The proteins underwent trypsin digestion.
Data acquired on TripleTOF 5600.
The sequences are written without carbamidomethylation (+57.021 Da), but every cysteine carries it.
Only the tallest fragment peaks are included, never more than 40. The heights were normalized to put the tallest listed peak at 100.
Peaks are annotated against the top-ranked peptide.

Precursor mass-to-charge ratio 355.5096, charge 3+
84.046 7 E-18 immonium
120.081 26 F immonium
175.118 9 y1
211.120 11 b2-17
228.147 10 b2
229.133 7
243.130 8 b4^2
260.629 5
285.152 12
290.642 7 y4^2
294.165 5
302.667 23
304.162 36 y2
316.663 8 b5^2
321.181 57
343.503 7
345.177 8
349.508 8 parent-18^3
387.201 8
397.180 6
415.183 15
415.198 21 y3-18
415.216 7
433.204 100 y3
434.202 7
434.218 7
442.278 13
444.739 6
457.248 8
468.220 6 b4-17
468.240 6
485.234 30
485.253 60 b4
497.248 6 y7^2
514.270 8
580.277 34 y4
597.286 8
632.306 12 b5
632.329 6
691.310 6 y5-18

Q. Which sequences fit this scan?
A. ARQEFEER [high, 99%]

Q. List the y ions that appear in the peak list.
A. y1, y2, y3, y4 and y7.